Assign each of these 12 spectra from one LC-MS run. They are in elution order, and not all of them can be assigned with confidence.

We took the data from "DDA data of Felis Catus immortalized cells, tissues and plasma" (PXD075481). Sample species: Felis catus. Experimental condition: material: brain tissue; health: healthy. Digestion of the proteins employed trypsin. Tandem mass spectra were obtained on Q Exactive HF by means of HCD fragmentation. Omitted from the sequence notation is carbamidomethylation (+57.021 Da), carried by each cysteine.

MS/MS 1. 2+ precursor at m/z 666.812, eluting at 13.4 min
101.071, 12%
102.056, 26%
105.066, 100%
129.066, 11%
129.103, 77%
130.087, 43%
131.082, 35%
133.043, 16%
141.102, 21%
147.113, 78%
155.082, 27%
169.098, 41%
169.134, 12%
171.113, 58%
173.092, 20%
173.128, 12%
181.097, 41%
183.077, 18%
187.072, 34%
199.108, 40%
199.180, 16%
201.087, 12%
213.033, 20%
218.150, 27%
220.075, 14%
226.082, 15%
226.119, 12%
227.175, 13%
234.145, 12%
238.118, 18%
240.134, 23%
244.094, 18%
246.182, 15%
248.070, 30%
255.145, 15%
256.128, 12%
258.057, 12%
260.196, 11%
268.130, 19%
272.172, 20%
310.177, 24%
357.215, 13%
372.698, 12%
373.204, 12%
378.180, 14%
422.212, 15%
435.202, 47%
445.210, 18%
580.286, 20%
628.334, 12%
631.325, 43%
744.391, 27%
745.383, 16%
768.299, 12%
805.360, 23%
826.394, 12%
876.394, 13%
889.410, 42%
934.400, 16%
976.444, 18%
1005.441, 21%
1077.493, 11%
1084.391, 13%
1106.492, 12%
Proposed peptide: AGPTAEGEEDEVK via the M+1 peak [99%]
PTMs: none; Molecular formula: C54H86N14O25; Theoretical neutral mass: 1330.5889 Da; Bond coverage: 7 of 12; From protein: RRM domain-containing protein (SART3, A0ABI8A6E9); Neutral mass: 1331.609 Da (M+1 peak)
Ion assignments: 147.113 -> y1, 129.103 -> y1-H2O, 130.087 -> y1-NH3, 102.056 -> imm E, 805.360 -> y7, 1005.441 -> y9, 934.400 -> y8, 246.182 -> y2, 357.215 -> y3-H2O, 101.071 -> a2, 226.119 -> b3, 1106.492 -> y10, 129.066 -> b2

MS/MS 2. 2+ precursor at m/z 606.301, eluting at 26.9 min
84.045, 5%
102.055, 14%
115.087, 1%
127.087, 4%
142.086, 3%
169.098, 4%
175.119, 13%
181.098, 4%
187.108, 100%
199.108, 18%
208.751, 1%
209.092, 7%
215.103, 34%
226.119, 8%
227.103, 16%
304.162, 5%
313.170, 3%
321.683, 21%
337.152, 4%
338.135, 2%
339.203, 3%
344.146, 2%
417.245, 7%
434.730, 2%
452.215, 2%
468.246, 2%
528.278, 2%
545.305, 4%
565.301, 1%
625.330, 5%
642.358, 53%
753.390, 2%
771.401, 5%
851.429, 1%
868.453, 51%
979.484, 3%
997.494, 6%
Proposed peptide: DVEPEPQLER [99%]
PTMs: none; Molecular formula: C51H82N14O20; Theoretical neutral mass: 1210.5830 Da; Bond coverage: 8 of 9; From protein: Apolipoprotein E (NOP53, A0ABI7Y791); Neutral mass: 1210.587 Da; Specificity: one end was not made by the enzyme
Ion assignments: 187.108 -> a2, 642.358 -> y5, 868.453 -> y7, 215.103 -> b2, 321.683 -> y5²⁺, 199.108 -> int EP-CO, 227.103 -> int EP, 102.055 -> imm E, 175.119 -> y1, 226.119 -> int PQ, 209.092 -> int EP-H2O, 417.245 -> y3, 997.494 -> y8, 84.045 -> imm E-H2O, 625.330 -> y5-NH3, 304.162 -> y2, 771.401 -> y6, 545.305 -> y4, 313.170 -> y5-NH3²⁺, 979.484 -> y8-H2O, 339.203 -> int PQL, 468.246 -> int EPQL, 344.146 -> b3, 753.390 -> y6-H2O, 434.730 -> y7²⁺, 452.215 -> int PEPQ, 528.278 -> y4-NH3, 851.429 -> y7-NH3, 565.301 -> int PEPQL

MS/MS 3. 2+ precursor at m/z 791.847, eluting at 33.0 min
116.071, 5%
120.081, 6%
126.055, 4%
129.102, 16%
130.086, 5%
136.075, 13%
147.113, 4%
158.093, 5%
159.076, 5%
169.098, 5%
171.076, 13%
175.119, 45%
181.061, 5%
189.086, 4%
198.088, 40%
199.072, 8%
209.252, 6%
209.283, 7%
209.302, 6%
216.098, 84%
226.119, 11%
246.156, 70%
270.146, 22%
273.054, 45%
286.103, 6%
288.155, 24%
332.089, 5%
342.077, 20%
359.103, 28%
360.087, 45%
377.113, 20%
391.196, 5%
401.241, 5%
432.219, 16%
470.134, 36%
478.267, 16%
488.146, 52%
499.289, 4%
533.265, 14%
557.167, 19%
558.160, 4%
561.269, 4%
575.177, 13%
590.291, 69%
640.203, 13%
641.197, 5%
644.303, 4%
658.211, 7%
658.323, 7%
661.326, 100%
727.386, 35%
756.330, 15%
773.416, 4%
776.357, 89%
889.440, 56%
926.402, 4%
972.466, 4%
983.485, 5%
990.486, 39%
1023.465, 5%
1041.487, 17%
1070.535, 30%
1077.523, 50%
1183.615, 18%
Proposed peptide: CESQSTLDAGTGEAR via the M+1 peak [95%]
PTMs: only the fixed ones; Molecular formula: C60H100N20O28S; Theoretical neutral mass: 1580.6737 Da; Bond coverage: 11 of 14; From protein: Pentraxin (PTX) domain-containing protein (NPTX1, A0ABI7ZR27); Neutral mass: 1581.679 Da (M+1 peak)
Ion assignments: 661.326 -> y7, 776.357 -> y8, 216.098 -> int SQ, 246.156 -> y2, 590.291 -> y6, 889.440 -> y9, 488.146 -> b4-NH3, 1077.523 -> y11, 175.119 -> y1, 198.088 -> int SQ-H2O, 990.486 -> y10, 359.103 -> b3-H2O, 377.113 -> b3, 432.219 -> y4, 533.265 -> y5, 171.076 -> int ST-H2O, 575.177 -> b5-NH3, 159.076 -> int GT, 158.093 -> y1-NH3, 972.466 -> y10-H2O, 644.303 -> y7-NH3, 189.086 -> int ST

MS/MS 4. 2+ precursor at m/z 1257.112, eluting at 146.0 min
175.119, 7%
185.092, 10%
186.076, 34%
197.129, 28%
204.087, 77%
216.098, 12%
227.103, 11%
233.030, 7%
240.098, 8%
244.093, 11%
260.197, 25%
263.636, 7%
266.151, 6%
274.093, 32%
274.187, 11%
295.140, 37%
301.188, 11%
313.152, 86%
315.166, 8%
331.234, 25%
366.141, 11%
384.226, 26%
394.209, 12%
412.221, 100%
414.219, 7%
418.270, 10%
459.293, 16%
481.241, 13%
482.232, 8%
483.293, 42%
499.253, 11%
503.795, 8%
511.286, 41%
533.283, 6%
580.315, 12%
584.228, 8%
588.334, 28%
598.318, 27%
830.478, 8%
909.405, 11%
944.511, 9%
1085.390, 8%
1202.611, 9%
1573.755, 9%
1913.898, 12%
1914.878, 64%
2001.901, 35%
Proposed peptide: VPSQVSPEDN[Deamidated]QQEEDQIEQAIK via the M+1 peak [60%]; alternatively VPSQVSPEDNQ[Deamidated]QEEDQIEQAIK via the M+1 peak [15%]; alternatively VPSQVSPEDNQQ[Deamidated]EEDQIEQAIK via the M+1 peak [15%]; alternatively something else [10%]
From protein: Secretogranin-2 (SCG2, A0ABI7XXW6); Neutral mass: 2512.209 Da (M+1 peak)
Ion assignments (top candidate): 412.221 -> b4, 313.152 -> int PSQ, 1914.878 -> y16, 483.293 -> a5, 511.286 -> b5, 295.140 -> int PSQ-H2O, 2001.901 -> y17, 197.129 -> b2, 588.334 -> y5, 598.318 -> b6, 384.226 -> a4, 331.234 -> y3, 260.197 -> y2, 459.293 -> y4, 216.098 -> int SQ, 580.315 -> b6-H2O, 394.209 -> b4-H2O, 909.405 -> y15²⁺, 244.093 -> int N[Deamidated]Q, 499.253 -> int QIEQ, 227.103 -> int PE, 185.092 -> int PS, 1573.755 -> y13, 944.511 -> y8, 1202.611 -> y10, 315.166 -> int SQV, 266.151 -> b3-H2O

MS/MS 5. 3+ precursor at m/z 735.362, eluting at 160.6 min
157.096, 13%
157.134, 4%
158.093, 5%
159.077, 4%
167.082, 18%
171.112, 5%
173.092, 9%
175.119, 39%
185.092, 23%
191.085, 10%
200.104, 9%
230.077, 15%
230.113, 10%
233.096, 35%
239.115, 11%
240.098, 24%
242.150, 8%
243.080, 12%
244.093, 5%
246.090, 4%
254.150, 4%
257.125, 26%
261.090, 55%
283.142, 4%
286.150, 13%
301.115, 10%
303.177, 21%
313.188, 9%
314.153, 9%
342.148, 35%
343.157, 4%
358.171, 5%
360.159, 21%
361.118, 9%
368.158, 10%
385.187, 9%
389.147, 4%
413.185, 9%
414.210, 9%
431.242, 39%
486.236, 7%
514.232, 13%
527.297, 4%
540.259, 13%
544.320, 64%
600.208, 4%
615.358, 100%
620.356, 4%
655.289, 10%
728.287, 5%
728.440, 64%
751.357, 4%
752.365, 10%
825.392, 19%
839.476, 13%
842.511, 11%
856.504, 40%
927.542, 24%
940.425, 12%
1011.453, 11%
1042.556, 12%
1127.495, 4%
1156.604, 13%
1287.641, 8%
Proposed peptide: EMVATQQQMNDAQLALQQR via the M+1 peak [90%]
PTMs: none; Molecular formula: C89H151N29O32S2; Theoretical neutral mass: 2202.0521 Da; Bond coverage: 13 of 18; From protein: NADH dehydrogenase [ubiquinone] 1 beta subcomplex subunit 7 (NDUFB7, A0ABI8AS26); Neutral mass: 2203.064 Da (M+1 peak)
Ion assignments: 615.358 -> y5, 544.320 -> y4, 728.440 -> y6, 261.090 -> b2, 856.504 -> y7, 431.242 -> y3, 175.119 -> y1, 233.096 -> a2, 342.148 -> b3-H2O, 257.125 -> int QQ, 927.542 -> y8, 360.159 -> b3, 303.177 -> y2, 230.077 -> int ND, 1156.604 -> y10, 286.150 -> y2-NH3, 514.232 -> b5-H2O, 839.476 -> y7-NH3, 243.080 -> b2-H2O, 1042.556 -> y9, 230.113 -> int TQ, 301.115 -> int NDA, 414.210 -> y3-NH3, 413.185 -> b4-H2O, 361.118 -> int MND, 173.092 -> int AT, 313.188 -> int AQL, 200.104 -> int AQ, 242.150 -> int QL, 1287.641 -> y11, 158.093 -> y1-NH3, 171.112 -> int VA, 358.171 -> int TQQ, 527.297 -> y4-NH3, 246.090 -> int MN

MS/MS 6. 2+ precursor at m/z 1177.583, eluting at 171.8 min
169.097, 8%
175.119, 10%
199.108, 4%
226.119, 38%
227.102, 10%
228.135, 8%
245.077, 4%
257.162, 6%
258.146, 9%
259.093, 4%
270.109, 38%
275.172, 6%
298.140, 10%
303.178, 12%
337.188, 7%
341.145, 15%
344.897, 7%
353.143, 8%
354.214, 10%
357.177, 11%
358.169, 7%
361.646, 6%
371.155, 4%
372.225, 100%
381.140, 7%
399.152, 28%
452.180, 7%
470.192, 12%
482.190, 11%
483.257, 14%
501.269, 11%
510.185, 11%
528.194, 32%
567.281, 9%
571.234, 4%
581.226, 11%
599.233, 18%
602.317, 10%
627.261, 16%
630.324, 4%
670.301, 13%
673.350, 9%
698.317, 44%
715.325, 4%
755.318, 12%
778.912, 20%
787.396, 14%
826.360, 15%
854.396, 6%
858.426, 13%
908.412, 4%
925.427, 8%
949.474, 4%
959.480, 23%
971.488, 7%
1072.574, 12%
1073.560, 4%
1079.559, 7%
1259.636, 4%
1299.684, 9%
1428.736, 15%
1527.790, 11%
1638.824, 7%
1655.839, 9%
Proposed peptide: APGDEEVQVENLITANATEPQK via the M+1 peak [99%]
PTMs: none; Molecular formula: C99H161N27O39; Theoretical neutral mass: 2352.1445 Da; Bond coverage: 17 of 21; From protein: FXYD domain-containing ion transport regulator (FXYD6, A0ABI8A4V0); Neutral mass: 2353.151 Da (M+1 peak)
Ion assignments: 372.225 -> y3, 270.109 -> int PGD, 226.119 -> b3, 528.194 -> int PGDEE, 399.152 -> int PGDE, 959.480 -> y9, 599.233 -> b6, 627.261 -> int PGDEEV, 341.145 -> b4, 826.360 -> b8, 1428.736 -> y13, 483.257 -> y4-H2O, 787.396 -> y7, 858.426 -> y8, 470.192 -> b5, 1072.574 -> y10, 357.177 -> int EVQ, 501.269 -> y4, 581.226 -> b6-H2O, 1527.790 -> y14, 354.214 -> y3-H2O, 602.317 -> y5, 227.102 -> int EP, 1299.684 -> y12, 673.350 -> y6, 258.146 -> y2-NH3, 228.135 -> int VQ, 925.427 -> b9, 169.097 -> b2, 452.180 -> b5-H2O, 1638.824 -> y15-NH3, 275.172 -> y2, 257.162 -> y2-H2O, 908.412 -> b9-NH3, 199.108 -> int EP-CO, 571.234 -> a6, 259.093 -> int EE, 245.077 -> int DE

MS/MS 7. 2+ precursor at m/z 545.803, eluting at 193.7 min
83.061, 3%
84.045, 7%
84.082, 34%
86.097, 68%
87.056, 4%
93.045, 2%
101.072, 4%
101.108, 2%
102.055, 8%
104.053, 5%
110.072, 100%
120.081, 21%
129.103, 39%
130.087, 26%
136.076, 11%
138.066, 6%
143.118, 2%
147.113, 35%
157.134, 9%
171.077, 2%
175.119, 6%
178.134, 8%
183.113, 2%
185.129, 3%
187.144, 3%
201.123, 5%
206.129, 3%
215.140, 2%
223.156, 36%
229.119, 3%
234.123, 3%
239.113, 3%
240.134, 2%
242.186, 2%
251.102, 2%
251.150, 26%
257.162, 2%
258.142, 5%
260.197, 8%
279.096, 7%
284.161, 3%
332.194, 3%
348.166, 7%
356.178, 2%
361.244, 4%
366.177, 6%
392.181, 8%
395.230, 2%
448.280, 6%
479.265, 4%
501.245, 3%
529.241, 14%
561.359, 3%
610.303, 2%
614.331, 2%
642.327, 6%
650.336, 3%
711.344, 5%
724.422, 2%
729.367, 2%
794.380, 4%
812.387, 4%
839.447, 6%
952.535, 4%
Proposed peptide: HLDYLSTLK via the M+1 peak [99%]
PTMs: none; Molecular formula: C50H80N12O15; Theoretical neutral mass: 1088.5866 Da; Bond coverage: 8 of 8; From protein: Glycosyl hydrolase family 13 catalytic domain-containing protein (SLC3A2, A0ABI8A966); Neutral mass: 1089.591 Da (M+1 peak)
Ion assignments: 110.072 -> imm H, 86.097 -> imm L/I, 129.103 -> y1-H2O, 223.156 -> a2, 147.113 -> y1, 84.082 -> imm K-NH3, 130.087 -> y1-NH3, 251.150 -> b2, 529.241 -> b4, 136.076 -> imm Y, 392.181 -> int LDY, 260.197 -> y2, 348.166 -> b3-H2O, 279.096 -> int DY, 366.177 -> b3, 642.327 -> b5, 448.280 -> y4, 839.447 -> y7, 711.344 -> b6-H2O, 201.123 -> int LS, 361.244 -> y3, 952.535 -> y8, 812.387 -> b7-H2O, 187.144 -> int TL-CO, 501.245 -> a4, 229.119 -> int LD, 561.359 -> y5, 101.108 -> imm K, 356.178 -> b6-H2O²⁺, 724.422 -> y6, 614.331 -> a5, 729.367 -> b6, 215.140 -> int TL, 251.102 -> int DY-CO, 242.186 -> y2-H2O, 183.113 -> int LS-H2O

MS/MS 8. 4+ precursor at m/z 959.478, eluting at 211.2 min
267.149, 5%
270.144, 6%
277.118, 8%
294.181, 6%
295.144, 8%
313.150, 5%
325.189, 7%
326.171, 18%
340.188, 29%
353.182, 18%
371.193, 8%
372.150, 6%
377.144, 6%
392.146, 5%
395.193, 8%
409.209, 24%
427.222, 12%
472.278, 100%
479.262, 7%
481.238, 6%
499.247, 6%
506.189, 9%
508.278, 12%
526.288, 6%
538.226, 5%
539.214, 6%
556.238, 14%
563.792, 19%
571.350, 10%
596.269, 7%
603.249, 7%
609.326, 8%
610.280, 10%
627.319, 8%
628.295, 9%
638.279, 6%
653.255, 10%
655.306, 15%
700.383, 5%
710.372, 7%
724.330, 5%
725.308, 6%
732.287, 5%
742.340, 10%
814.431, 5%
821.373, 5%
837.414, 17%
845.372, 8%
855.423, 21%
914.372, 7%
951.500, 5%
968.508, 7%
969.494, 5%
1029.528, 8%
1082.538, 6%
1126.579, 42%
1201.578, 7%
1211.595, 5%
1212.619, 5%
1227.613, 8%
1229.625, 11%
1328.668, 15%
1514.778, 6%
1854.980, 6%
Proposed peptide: ELQQENIINFFEDNFVPEISVTTPSQNEVPEVK via the M+1 peak [80%]; alternatively ELQQENIINFFEDN[Deamidated]FVPEISVTTPSQNEVPEVK [15%]
The 1 Da shift has two readings: isotope or deamidation.
From protein: Amphiphysin (AMPH, A0ABI7X3D8); Neutral mass: 3833.883 Da (M+1 peak)
Ion assignments (top candidate): 472.278 -> y4, 1126.579 -> y10, 340.188 -> int PEI, 855.423 -> b7, 563.792 -> y10²⁺, 353.182 -> b3-H2O, 326.171 -> int VPE, 837.414 -> b7-H2O, 655.306 -> int PSQNEV, 1328.668 -> y12, 556.238 -> int PSQNE, 427.222 -> int PEIS, 1229.625 -> b10, 571.350 -> y5, 742.340 -> b6, 610.280 -> b5-H2O, 628.295 -> b5, 506.189 -> int FEDN, 1029.528 -> y9, 1227.613 -> y11, 295.144 -> int FF, 371.193 -> b3, 277.118 -> int FE, 968.508 -> b8, 377.144 -> int DNF, 1082.538 -> b9, 481.238 -> b4-H2O, 372.150 -> int QEN, 1514.778 -> y14, 539.214 -> int FFED, 725.308 -> b6-NH3, 526.288 -> int PEISV, 499.247 -> b4, 814.431 -> y7, 724.330 -> b6-H2O, 267.149 -> int FF-CO, 700.383 -> y6, 313.150 -> int PSQ, 392.146 -> int FED, 1211.595 -> b10-H2O

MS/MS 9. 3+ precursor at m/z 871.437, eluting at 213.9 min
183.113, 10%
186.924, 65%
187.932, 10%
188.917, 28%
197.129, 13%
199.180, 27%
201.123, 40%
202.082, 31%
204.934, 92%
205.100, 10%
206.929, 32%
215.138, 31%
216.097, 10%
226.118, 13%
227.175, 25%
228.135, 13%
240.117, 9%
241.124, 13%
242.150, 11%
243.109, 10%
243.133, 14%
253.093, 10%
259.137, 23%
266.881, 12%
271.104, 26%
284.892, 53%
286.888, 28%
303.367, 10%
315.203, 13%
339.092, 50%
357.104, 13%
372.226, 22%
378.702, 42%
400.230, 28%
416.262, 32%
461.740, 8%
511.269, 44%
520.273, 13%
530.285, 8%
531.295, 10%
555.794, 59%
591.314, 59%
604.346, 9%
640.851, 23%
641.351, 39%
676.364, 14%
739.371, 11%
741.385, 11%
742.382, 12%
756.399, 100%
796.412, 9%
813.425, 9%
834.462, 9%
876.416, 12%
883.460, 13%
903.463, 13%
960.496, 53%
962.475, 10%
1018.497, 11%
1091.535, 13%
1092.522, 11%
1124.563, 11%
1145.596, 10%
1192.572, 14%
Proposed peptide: NSSLAEFVQNLSQTMGFPQDQIR via the M+2 peak [75%]; alternatively NSSLAEFVQN[Deamidated]LSQTMGFPQDQIR via the M+1 peak [10%]; alternatively something else [15%]
The 1 Da shift has two readings: isotope or deamidation.
From protein: Ubiquitin carboxyl-terminal hydrolase 7 (USP7, A0ABI7WNU8); Neutral mass: 2611.289 Da (M+2 peak)
Ion assignments (top candidate): 756.399 -> y6, 960.496 -> y8, 378.702 -> y6²⁺, 416.262 -> y3, 202.082 -> b2, 271.104 -> b3-H2O, 1192.572 -> y10, 1091.535 -> y9, 903.463 -> y7, 739.371 -> y6-NH3, 531.295 -> y4

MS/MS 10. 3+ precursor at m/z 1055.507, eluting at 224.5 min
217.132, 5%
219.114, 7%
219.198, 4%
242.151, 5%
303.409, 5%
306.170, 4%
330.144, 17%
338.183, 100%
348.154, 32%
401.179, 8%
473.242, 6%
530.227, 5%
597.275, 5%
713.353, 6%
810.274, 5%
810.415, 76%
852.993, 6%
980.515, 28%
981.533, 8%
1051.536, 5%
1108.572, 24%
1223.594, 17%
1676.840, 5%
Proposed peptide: EAFAELQTDIHELTN[Deamidated]DLDGAGIPFLDYR [50%]; alternatively EAFAELQTDIHELTNDLDGAGIPFLDYR via the M+1 peak [30%]; alternatively EAFAELQ[Deamidated]TDIHELTNDLDGAGIPFLDYR [10%]
The 1 Da shift has two readings: isotope or deamidation.
From protein: Sema domain-containing protein (PLXNA1, A0ABI7X2V3); Neutral mass: 3163.499 Da
Ion assignments (top candidate): 338.183 -> y2, 810.415 -> y6, 348.154 -> b3, 980.515 -> y8, 1108.572 -> y10, 330.144 -> b3-H2O, 1223.594 -> y11, 401.179 -> b4-H2O, 713.353 -> y5, 242.151 -> int LQ, 530.227 -> b5-H2O, 1051.536 -> y9

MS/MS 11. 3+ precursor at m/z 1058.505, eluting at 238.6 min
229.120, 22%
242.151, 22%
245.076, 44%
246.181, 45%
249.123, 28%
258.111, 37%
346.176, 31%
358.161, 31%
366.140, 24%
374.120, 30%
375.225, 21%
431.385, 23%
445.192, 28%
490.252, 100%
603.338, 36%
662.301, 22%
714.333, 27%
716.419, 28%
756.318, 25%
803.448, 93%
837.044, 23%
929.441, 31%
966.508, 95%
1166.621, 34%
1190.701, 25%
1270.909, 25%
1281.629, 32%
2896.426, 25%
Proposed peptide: GVQENSSNILSELDEEFDSLYSILDEVK via the M+1 peak [80%]; alternatively something else [20%]
Neutral mass: 3172.493 Da (M+1 peak)
Ion assignments: 490.252 -> y4, 966.508 -> y8, 803.448 -> y7, 246.181 -> y2, 245.076 -> int DE, 258.111 -> int QE, 603.338 -> y5, 1166.621 -> y10, 358.161 -> int ELD, 929.441 -> b9, 374.120 -> int DEE, 716.419 -> y6, 445.192 -> int SELD, 229.120 -> int LD, 375.225 -> y3

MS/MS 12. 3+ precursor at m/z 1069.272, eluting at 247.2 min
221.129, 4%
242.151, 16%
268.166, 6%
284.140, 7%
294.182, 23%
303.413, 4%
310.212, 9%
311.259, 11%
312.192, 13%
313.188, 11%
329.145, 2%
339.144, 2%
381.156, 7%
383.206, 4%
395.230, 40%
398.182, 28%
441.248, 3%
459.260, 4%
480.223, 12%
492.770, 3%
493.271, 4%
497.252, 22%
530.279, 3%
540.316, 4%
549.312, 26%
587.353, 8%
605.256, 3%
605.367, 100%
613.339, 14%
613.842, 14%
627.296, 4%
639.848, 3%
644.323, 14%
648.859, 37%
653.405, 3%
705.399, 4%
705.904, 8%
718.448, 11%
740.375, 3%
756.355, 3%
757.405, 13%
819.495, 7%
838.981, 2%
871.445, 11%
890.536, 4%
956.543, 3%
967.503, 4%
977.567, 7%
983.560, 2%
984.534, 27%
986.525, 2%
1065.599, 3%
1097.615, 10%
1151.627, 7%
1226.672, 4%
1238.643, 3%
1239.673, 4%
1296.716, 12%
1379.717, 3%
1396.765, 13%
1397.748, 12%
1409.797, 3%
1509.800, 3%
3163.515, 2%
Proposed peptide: NPWVFIGGLLQALITALGTSSSSATLPITFK via the M+2 peak [99%]
PTMs: none; Molecular formula: C150H239N35O42; Theoretical neutral mass: 3202.7642 Da; Bond coverage: 18 of 30; From protein: Amino acid transporter (SLC1A3, A0ABI7ZFM2); Neutral mass: 3204.794 Da (M+2 peak)
Ion assignments: 605.367 -> y5, 395.230 -> y3, 398.182 -> b3, 984.534 -> b9, 294.182 -> y2, 497.252 -> b4, 242.151 -> int LQ, 644.323 -> b5, 757.405 -> b6, 312.192 -> int TLP, 1296.716 -> b12, 480.223 -> b4-NH3, 871.445 -> b8, 718.448 -> y6, 313.188 -> int LQA, 1097.615 -> b10, 587.353 -> y5-H2O, 819.495 -> y7, 284.140 -> int PW, 1151.627 -> y11, 977.567 -> y9, 381.156 -> b3-NH3, 383.206 -> int PWV, 459.260 -> int PITF, 627.296 -> b5-NH3, 890.536 -> y8, 967.503 -> b9-NH3, 740.375 -> b6-NH3, 1509.800 -> y15, 1409.797 -> b13, 956.543 -> a9, 530.279 -> int PWVF, 1379.717 -> y14-NH3